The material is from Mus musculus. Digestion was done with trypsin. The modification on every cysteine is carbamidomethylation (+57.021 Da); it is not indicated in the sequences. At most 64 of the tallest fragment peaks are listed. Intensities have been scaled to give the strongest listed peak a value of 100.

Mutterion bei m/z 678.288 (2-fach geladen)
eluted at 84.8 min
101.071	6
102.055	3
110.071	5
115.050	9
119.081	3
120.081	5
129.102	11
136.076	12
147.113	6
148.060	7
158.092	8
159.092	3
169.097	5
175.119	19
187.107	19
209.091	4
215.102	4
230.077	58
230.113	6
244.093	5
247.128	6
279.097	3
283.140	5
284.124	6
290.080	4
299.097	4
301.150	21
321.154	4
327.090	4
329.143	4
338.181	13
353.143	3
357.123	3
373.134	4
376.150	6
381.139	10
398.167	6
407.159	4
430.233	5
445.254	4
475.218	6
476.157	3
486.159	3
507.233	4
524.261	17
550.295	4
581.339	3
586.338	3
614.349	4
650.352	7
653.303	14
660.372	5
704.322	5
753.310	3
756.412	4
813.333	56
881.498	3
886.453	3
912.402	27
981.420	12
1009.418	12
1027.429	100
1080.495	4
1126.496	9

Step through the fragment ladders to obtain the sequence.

The precursor at m/z 678.288 with charge 2+ has a neutral mass of 1354.561 Da.

Take water plus a proton (19.018) as the start and read the y series from the C-terminus:
y1 175.119: +156.101 = R
y2 338.181: +163.062 = Y
y3 524.261: +186.080 = W
y4 653.303: +129.042 = E
y5 813.333: +160.030 = C(+57.02)
y6 912.402: +99.069 = V
y7 1027.429: +115.027 = tentatively D
y8 1126.496: +99.067 = V
Spacing between the final y ion and MH+: 229.07 = a gap consistent with D + N

b series read N-terminus first; origin at a proton (1.007):
b 115.050: +114.043 = tentatively N, or G + G
b 230.077: +115.027 = D
b 329.143: +99.066 = V

From these steps alone: {114.043}DV{115.027}VCEWYR.

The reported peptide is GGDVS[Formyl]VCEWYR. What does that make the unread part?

Gap 114.043 -> GG (114.043)
Gap 115.027 -> S[Formyl] (115.027)
Calculated mass 1354.561 Da; observed 1354.561 Da.

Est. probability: 90%
Interpreted peaks:
102.055 imm E
115.050 b2
136.076 imm Y
158.092 y1-NH3
159.092 imm W
175.119 y1
187.107 internal DV-CO
215.102 internal DV
230.077 b3
290.080 internal CE
301.150 a4
321.154 y2-NH3
329.143 b4
338.181 y2
398.167 y5-H2O++
476.157 internal CEW
507.233 y3-NH3
524.261 y3
653.303 y4
813.333 y5
912.402 y6
1009.418 y7-H2O
1027.429 y7
1126.496 y8